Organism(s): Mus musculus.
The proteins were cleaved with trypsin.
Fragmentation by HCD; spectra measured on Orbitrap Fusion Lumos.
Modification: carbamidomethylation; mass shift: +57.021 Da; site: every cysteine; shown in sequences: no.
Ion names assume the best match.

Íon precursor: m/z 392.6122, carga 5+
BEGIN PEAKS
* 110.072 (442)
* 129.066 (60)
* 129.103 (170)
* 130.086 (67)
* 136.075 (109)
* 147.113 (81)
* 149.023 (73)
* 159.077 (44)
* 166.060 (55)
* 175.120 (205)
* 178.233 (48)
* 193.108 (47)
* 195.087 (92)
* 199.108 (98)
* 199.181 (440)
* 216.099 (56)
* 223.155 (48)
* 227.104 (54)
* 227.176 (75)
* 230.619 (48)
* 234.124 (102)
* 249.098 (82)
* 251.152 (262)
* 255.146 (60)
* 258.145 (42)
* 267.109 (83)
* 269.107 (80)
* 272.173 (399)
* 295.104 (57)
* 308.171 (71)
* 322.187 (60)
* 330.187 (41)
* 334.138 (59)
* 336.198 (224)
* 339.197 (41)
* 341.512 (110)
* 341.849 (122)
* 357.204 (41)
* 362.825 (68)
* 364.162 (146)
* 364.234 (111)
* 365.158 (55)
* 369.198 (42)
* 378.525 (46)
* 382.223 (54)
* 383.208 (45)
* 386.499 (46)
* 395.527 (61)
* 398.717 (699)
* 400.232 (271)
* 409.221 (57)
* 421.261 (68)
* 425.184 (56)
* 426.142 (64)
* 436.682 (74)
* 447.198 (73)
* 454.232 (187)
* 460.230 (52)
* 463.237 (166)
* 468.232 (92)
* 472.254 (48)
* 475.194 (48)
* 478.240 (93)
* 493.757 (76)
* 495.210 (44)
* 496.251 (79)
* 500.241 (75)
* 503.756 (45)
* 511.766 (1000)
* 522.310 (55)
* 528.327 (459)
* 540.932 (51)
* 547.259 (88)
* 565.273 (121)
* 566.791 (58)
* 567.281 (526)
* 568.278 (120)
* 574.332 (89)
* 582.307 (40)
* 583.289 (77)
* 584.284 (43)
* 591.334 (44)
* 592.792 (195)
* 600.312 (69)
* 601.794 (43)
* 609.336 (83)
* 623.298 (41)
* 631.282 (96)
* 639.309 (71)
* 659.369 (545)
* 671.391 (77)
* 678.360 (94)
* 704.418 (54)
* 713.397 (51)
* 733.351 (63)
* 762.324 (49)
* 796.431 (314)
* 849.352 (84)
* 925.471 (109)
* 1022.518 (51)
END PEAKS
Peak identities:
m/z 175.12: y1
m/z 272.17: y2
m/z 400.23: y3
m/z 528.33: y4
m/z 659.37: y5
m/z 330.19: y5++
m/z 796.43: y6
m/z 398.72: y6++
m/z 925.47: y7
m/z 463.24: y7++
m/z 1022.52: y8
m/z 511.77: y8++
m/z 341.51: y8+++
m/z 227.18: b2
m/z 582.31: b11++
m/z 255.15: y2-NH3
m/z 382.22: y3-H2O
m/z 383.21: y3-NH3
m/z 454.23: y7-H2O++
m/z 566.79: y9-H2O++
m/z 567.28: y9-NH3++
m/z 733.35: y13-NH3++
m/z 704.42: b7-H2O
m/z 199.18: a2
m/z 159.08: int. GT
m/z 195.09: int. HG
m/z 199.11: int. PE-CO
m/z 216.10: int. SQ
m/z 223.16: int. LH-CO
m/z 227.10: int. PE
m/z 249.10: int. EH-H2O
m/z 251.15: int. LH
m/z 267.11: int. EH
m/z 269.11: int. HM
m/z 308.17: int. LHG
m/z 364.16: int. PEH
m/z 364.23: int. ILH
m/z 409.22: int. LHGT
m/z 623.30: int. PEHMK
m/z 110.07: Imm-H
m/z 341.85: y8+++ iso1
Leading candidate: LILHGTSSQPEHMKQPR
Confidence: high
Competing matches: none
Precursor mass error: +4.6 ppm
Backbone bonds with an ion: 9 of 16
From protein: Neuroendocrine convertase 1 (Pcsk1, P63239)
Species: Mus musculus
Measured neutral mass: 1958.025 Da
Order not shown by the fragments: L3-Q9